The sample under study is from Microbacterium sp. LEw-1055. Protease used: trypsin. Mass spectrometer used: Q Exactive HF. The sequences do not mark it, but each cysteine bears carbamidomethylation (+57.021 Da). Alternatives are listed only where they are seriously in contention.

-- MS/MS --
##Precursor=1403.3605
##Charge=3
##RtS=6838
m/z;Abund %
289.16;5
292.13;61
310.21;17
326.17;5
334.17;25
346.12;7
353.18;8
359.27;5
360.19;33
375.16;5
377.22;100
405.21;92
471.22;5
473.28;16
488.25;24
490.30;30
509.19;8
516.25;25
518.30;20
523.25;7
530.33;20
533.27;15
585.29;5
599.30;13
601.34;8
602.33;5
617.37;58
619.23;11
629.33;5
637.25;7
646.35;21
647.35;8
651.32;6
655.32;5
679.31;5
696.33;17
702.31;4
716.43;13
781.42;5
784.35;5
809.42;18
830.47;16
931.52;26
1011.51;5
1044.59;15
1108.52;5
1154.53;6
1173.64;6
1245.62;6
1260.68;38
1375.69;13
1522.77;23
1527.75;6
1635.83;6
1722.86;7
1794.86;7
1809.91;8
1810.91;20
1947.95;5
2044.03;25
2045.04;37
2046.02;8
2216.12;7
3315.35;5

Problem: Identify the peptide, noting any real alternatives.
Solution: LAGYLQYTEDPIVSSDIQGNPHSSIFDSELTNVSGNLVK
Assignment confidence: 0.99

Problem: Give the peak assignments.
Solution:
- y3+ +LVK, 359.27
- y5+ +GN, 530.33
- y6+ +S, 617.37
- y7+ +V, 716.43
- y8+ +N, 830.47
- y9+ +T, 931.52
- y10+ +L, 1044.59
- y11+ +E, 1173.64
- y12+ +S, 1260.68
- y13+ +D, 1375.69
- y14+ +F, 1522.77
- y15+ +I, 1635.83
- y16+ +S, 1722.86
- y17+ +S, 1809.91
- y19+ +PH, 2044.03
- y29++, 1527.75
- b4+, 405.21
- b5+ +L, 518.30
- b6+ +Q, 646.35
- b7+ +Y, 809.42
- b10+ +TED, 1154.53
- b6-NH3+, 629.33
- a4+, 377.22
- a5+, 490.30
- a7+, 781.42
- int(QY), 292.13
- int(PIV), 310.21
- int(DPI), 326.17
- int(GYL), 334.17
- int(TED), 346.12
- int(PIVSSD), 599.30
- y19+ isotope, 2045.04

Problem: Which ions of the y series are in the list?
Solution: y3, y5, y6, y7, y8, y9, y10, y11, y12, y13, y14, y15, y16, y17, y19 and y29.

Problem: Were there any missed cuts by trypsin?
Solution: None were missed.

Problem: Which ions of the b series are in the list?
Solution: b4, b5, b6, b7 and b10.